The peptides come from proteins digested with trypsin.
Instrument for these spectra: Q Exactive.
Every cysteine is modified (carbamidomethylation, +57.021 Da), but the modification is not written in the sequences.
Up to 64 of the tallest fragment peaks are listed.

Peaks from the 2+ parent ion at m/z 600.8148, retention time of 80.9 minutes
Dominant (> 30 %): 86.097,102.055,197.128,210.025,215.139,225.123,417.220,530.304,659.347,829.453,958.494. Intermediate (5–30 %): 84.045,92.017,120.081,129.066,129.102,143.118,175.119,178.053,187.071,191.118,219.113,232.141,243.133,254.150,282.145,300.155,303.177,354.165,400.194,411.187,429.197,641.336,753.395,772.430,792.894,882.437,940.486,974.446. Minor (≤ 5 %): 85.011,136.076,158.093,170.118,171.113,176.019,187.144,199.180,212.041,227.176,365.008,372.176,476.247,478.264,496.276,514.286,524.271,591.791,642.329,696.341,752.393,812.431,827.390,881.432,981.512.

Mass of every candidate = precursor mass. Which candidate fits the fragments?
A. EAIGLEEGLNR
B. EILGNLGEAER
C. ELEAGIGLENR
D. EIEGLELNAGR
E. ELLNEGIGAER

Choice D (EIEGLELNAGR). b and y ion matches: 1 for A, 3 for B, 5 for C, 12 for D and 3 for E.

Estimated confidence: 99%
Labelled peaks: 84.045 (Imm-E-H2O), 86.097 (Imm-L/I), 102.055 (a(1)), 129.066 (internal AG), 143.118 (internal GL-CO), 158.093 (y(1)-NH3), 171.113 (internal GL), 175.119 (y(1)), 187.071 (internal EG), 215.139 (a(2)), 225.123 (b(2)-H2O), 232.141 (y(2)), 243.133 (b(2)), 282.145 (internal IEG-H2O), 300.155 (internal IEG), 303.177 (y(3)), 354.165 (b(3)-H2O), 372.176 (b(3)), 400.194 (y(4)-NH3), 411.187 (b(4)-H2O), 417.220 (y(4)), 429.197 (b(4)), 524.271 (b(5)-H2O), 530.304 (y(5)), 641.336 (y(6)-H2O), 659.347 (y(6)), 772.430 (y(7)), 812.431 (y(8)-NH3), 829.453 (y(8)), 881.432 (b(8)-NH3), 940.486 (y(9)-H2O), 958.494 (y(9))